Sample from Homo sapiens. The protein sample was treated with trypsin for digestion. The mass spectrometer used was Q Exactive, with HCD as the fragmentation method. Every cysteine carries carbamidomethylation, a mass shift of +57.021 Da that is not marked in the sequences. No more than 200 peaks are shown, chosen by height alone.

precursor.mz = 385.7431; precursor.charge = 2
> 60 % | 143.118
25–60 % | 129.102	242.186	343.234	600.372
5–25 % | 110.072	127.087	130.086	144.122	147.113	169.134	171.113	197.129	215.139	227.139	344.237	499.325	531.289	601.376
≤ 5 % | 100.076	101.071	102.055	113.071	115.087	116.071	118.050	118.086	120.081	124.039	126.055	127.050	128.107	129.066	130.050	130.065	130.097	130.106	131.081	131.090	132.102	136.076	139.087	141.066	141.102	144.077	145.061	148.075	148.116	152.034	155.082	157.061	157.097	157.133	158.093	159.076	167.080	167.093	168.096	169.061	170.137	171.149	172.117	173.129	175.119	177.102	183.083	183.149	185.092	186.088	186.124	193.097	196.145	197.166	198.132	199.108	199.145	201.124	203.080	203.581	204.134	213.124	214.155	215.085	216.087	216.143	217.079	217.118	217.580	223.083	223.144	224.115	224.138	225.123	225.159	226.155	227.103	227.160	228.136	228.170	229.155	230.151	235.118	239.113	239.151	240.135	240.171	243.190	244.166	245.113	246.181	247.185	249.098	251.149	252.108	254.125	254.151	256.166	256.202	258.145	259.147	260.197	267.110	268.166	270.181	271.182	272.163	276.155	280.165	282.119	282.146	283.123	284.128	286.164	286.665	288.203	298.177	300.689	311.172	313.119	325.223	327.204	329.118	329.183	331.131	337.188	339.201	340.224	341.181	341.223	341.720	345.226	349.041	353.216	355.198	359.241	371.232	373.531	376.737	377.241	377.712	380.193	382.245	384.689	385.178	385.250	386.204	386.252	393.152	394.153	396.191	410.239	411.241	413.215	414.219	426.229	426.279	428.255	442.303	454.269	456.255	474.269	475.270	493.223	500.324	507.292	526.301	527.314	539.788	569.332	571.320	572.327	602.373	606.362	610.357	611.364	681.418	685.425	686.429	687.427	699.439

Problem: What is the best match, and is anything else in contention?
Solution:
- AVTGVPVK 0.99

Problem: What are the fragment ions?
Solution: y1-H2O (129.102) | y1-NH3 (130.086) | TG-CO internal (131.081) | TG-H2O internal (141.066) | a2 (143.118) | a2 13C (144.122) | y1 (147.113) | y1 13C (148.116) | GV internal (157.097) | TG internal (159.076) | VP-CO internal (169.134) | VP-CO internal 13C (170.137) | b2 (171.113) | b2 13C (172.117) | VT-CO internal (173.129) | VP internal (197.129) | VP internal 13C (198.132) | VT internal (201.124) | y2-H2O (228.170) | y2-NH3 (229.155) | VTG-H2O internal (240.135) | a3 (244.166) | y2 (246.181) | y2 13C (247.185) | b3-H2O (254.151) | VTG internal (258.145) | VTG internal 13C (259.147) | b3 (272.163) | y6++ (300.689) | b4-H2O (311.172) | y3-H2O (325.223) | b4 (329.183) | y7-H2O++ (341.223) | y3 (343.234) | y3 13C (344.237) | GVPV internal (353.216) | TGVP internal (355.198) | p-H2O++ (376.737) | p-H2O++ 13C (377.241) | b5-H2O (410.239) | b5-H2O 13C (411.241) | b5 (428.255) | y4 (442.303) | y5 (499.325) | y5 13C (500.324) | b6-H2O (507.292) | y6 (600.372) | y6 13C (601.376) | b7-H2O (606.362) | y7 (699.439)

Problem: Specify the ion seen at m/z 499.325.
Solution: The peak at m/z 499.325 belongs to y5, i.e. the last 5 residues (GVPVK), charge 1+.